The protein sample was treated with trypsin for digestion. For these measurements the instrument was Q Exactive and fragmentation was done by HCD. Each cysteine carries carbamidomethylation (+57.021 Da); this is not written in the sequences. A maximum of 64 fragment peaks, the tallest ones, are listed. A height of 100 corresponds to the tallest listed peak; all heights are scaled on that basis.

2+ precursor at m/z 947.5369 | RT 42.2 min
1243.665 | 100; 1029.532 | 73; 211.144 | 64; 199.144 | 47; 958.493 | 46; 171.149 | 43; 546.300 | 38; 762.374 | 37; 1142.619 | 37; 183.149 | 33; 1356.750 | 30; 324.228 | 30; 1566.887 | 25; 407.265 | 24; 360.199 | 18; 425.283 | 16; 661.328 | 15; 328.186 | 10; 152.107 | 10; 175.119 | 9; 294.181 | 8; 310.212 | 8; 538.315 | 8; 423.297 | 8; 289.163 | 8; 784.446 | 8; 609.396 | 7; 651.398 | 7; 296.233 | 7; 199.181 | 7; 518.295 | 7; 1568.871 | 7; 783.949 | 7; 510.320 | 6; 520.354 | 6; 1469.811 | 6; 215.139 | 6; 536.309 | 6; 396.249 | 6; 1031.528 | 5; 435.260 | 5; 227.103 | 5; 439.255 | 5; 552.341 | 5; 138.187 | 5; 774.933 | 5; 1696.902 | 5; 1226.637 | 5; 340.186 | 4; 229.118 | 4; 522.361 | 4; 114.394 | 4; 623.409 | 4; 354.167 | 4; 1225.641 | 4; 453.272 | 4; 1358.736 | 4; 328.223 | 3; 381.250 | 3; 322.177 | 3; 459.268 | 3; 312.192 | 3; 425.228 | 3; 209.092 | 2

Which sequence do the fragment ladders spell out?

In neutral form, the 2+ precursor at m/z 947.5369 has a mass of 1893.059 Da.

Starting from water plus a proton (19.018), the y series reads from the C-terminus:
y1 175.119: +156.101 = R
y2 289.163: +114.044 = N
y3 360.199: +71.036 = A
y4 459.268: +99.069 = V
y5 546.300: +87.032 = S
y6 661.328: +115.028 = D
y7 762.374: +101.046 = T
y ion 958.493: +196.119 = perhaps P + V (order unknown)
y ion 1029.532: +71.039 = A
y ion 1142.619: +113.087 = L/I
y ion 1243.665: +101.046 = T
y ion 1356.750: +113.085 = L/I
y ion 1566.887: +210.137 = perhaps L/I + P (order unknown)
Subtract the last y ion from the whole peptide (MH+): 327.18 = unidentified residues

b ions read from the N-terminal end; the starting point is a proton (1.007):
b2 199.144: +198.137 = a gap consistent with V + V
b3 328.186: +129.042 = E

Putting the steps together: [198.137]E[210.137]LTLA[196.119]TDSVANR. This is not a full sequence. Leu and Ile weigh the same, so both are written L.

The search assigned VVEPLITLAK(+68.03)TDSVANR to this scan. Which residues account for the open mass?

VV accounts for the 198.137 gap (calc. 198.137).
PL accounts for the 210.137 gap (calc. 210.137).
K(+68.03) accounts for the 196.119 gap (calc. 196.121).
Whole peptide: calculated 1893.057 Da, measured 1893.059.

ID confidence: 99%
Peak annotations:
  171.149 a2
  175.119 y1
  183.149 internal PL-28
  199.144 b2
  209.092 internal EP-18
  211.144 internal PL
  215.139 internal IT
  227.103 internal EP
  229.118 internal VE
  289.163 y2
  310.212 internal LIT-18
  322.177 internal EPL-18
  324.228 internal PLI
  328.186 b3
  328.223 internal LIT
  340.186 internal EPL
  360.199 y3
  381.250 internal LAK(+68.03)
  439.255 internal VEPL
  453.272 internal EPLI
  459.268 y4
  546.300 y5
  609.396 internal PLITLA
  661.328 y6
  762.374 y7
  783.949 y14(2+)
  784.446 y14(2+) isotope
  958.493 y8
  1029.532 y9
  1142.619 y10
  1226.637 y11-17
  1243.665 y11
  1356.750 y12
  1566.887 y14